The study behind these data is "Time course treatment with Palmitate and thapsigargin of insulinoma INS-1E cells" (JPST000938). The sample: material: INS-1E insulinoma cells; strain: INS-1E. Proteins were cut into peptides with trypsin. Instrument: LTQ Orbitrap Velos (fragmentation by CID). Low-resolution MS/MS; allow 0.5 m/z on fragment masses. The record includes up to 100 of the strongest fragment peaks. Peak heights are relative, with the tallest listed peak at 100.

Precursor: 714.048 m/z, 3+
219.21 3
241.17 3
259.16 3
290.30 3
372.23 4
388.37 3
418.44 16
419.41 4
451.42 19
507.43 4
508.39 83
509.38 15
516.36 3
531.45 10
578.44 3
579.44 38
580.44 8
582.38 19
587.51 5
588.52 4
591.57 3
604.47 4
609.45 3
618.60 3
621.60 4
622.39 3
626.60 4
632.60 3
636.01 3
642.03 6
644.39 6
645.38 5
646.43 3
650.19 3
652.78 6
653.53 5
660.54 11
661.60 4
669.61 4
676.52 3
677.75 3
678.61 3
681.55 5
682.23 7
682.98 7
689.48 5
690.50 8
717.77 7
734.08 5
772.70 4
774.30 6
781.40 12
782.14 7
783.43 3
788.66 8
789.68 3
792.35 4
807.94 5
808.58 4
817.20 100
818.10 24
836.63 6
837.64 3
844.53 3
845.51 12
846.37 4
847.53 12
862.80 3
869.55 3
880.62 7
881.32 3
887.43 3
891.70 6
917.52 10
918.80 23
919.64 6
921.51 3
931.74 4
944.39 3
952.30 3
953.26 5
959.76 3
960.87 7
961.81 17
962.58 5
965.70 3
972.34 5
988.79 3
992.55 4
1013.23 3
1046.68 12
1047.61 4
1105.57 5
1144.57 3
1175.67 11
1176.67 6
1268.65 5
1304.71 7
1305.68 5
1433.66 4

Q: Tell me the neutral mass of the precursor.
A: 2139.122 Da, i.e. (m/z − 1.00728) × 3.

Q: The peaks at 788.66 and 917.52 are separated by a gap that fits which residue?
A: The observed gap, 128.86, agrees with the residue mass of glutamate (E), 129.04.

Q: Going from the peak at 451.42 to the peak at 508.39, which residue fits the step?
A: The distance between the peaks is 56.97, which fits the residue mass of glycine (G), 57.02.

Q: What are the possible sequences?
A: (itraq8)-ILEQEEEEEQAGK(itraq8) - fairly confident

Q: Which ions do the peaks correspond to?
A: 418.44 -> b1 | 419.41 -> b1 iso1 | 451.42 -> y1 | 508.39 -> y2 | 509.38 -> y2 iso1 | 531.45 -> b2 | 579.44 -> y3 | 580.44 -> y3 iso1 | 660.54 -> b3 | 661.60 -> b3 iso1 | 689.48 -> y4-H2O | 690.50 -> y4-NH3 | 781.40 -> b10²⁺ | 788.66 -> b4 | 789.68 -> b4 iso1 | 817.20 -> b11²⁺ | 845.51 -> b12²⁺ | 917.52 -> b5 | 965.70 -> y6 | 1046.68 -> b6 | 1047.61 -> b6 iso1 | 1175.67 -> b7 | 1176.67 -> b7 iso1 | 1304.71 -> b8 | 1305.68 -> b8 iso1 | 1433.66 -> b9